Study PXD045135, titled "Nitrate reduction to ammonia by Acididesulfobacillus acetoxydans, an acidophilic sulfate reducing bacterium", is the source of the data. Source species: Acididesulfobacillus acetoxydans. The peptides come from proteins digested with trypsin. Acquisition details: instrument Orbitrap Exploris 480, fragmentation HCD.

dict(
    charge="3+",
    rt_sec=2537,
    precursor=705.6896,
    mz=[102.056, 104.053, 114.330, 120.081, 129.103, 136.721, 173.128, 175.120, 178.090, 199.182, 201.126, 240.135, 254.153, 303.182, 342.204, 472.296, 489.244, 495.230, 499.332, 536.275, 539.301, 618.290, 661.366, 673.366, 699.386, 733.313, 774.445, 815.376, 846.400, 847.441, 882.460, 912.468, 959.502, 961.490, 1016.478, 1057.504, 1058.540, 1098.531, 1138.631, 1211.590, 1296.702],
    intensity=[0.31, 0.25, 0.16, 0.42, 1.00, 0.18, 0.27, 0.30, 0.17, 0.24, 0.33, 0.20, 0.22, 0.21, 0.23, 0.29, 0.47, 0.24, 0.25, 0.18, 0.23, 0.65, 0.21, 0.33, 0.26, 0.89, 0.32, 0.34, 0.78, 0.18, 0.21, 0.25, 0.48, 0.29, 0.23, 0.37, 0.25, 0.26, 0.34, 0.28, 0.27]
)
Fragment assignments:
* 175.120 = y1
* 303.182 = y3
* 489.244 = y5
* 618.290 = y6
* 733.313 = y7
* 846.400 = y8
* 815.376 = b7
* 1057.504 = b9
* 342.204 = int. LEV
* 102.056 = Imm-E
* 104.053 = Imm-M
First choice: LQQMAQDLEVLLDEGEAGR (0.90)
Formula: C88H147N25O33S
Calculated monoisotopic mass: 2114.0314 Da
Matched intensity: 36%
Bonds covered: 8 of 18
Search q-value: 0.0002
From protein: Selenate reductase, YgfK subunit (DEACI_0297, A0A8S0Y4I8)
Protein's organism: Acididesulfobacillus acetoxydans
Precursor neutral mass: 2114.047 Da
Residues whose order the peaks leave open: L1-D7, L8-E9, V10-L11, G15-E16, A17-G18